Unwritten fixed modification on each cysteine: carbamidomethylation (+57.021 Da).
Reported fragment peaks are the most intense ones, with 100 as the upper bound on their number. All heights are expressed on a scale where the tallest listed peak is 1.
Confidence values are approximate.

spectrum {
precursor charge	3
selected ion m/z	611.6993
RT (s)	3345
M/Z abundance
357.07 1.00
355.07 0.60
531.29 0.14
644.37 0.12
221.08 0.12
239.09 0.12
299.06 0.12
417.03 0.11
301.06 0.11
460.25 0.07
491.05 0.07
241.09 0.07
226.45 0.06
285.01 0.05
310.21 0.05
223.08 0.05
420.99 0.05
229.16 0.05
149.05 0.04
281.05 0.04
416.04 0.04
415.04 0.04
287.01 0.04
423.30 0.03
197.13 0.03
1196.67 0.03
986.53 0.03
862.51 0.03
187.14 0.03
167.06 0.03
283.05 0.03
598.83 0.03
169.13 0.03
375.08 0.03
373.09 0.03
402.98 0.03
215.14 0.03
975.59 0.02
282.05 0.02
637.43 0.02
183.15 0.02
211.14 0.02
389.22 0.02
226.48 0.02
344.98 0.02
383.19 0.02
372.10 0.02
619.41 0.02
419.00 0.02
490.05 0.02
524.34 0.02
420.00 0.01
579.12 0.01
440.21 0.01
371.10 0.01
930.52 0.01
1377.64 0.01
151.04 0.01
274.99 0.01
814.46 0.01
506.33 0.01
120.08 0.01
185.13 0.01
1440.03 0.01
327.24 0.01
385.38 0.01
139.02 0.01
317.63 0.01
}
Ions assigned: [(389.22, "y_3 +VRD"), (460.25, "y_4 +A"), (531.29, "y_5 +A"), (644.37, "y_6 +L"), (814.46, "y_8 +GL"), (986.53, "y_10 +GD"), (1196.67, "y_12 +PL"), (598.83, "y_12(2+)"), (215.14, "b_2 +LT"), (524.34, "b_5 +PVL"), (637.43, "b_6 +I"), (197.13, "b_2-H2O"), (506.33, "b_5-H2O"), (619.41, "b_6-H2O"), (187.14, "a_2")]
Best candidate: LTPVLIPLGDGLLAAVRD 99%
Mods: none | Molecular formula: C84H145N21O24 | Theoretical neutral mass: 1832.0771 Da | Precursor mass error: -0.6 ppm | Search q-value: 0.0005 | Measured neutral mass: 1832.076 Da | Residues whose order the peaks leave open: L1-T2, P3-L5, P7-L8, G9-D10, G11-L12, V16-D18

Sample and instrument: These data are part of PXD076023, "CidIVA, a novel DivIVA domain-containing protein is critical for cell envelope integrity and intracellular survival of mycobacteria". Experimental condition: organism: Mycobacterium smegmatis; material: cell lysate immunoprecipitate; treatment: anti-FLAG pull-down; time: 12 h growth. The protease used was trypsin. Peptides were fragmented with HCD and the spectra were recorded on orbitrap.